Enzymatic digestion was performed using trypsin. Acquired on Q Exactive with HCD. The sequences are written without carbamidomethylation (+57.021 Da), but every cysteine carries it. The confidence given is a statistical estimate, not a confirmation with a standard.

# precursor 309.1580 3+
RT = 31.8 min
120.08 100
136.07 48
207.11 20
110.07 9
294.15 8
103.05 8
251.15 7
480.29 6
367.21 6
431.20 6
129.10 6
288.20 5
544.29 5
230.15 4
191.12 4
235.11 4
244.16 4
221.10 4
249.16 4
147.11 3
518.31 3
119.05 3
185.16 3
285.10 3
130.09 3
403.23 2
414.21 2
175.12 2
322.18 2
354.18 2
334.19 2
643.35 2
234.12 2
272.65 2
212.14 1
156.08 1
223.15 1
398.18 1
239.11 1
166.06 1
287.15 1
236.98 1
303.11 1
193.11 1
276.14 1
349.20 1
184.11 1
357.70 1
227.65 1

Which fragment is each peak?
ion	m/z
y1 +K	147.11
y2 +M[Oxidation]	294.15
y3 +H	431.20
y4 +L	544.29
y4²⁺	272.65
y5²⁺ +Y	354.18
y1-H2O	129.10
y1-NH3	130.09
y2-CH4SO	230.15
y2-H2O	276.14
y3-CH4SO	367.21
y4-CH4SO	480.29
y5-CH4SO	643.35
y5-CH4SO²⁺	322.18
a2	191.12
int(AY-CO)	207.11
int(LH-CO)	223.15
int(AY)	235.11
int(LH)	251.15
int(HM[Oxidation])	285.10
int(LHM[Oxidation])	398.18
int(YLH)	414.21
immonium H	110.07
immonium F	120.08
immonium Y	136.07

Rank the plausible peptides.
FAYLHM[Oxidation]K [99%]

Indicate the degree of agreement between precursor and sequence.
The deviation from the calculated m/z of 309.1582 is -0.6 ppm.

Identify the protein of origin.
Ribosomal 60S subunit protein L31A (DASC09_009320, A0AAV5QG42, Saccharomycopsis crataegensis), residues 43 to 49.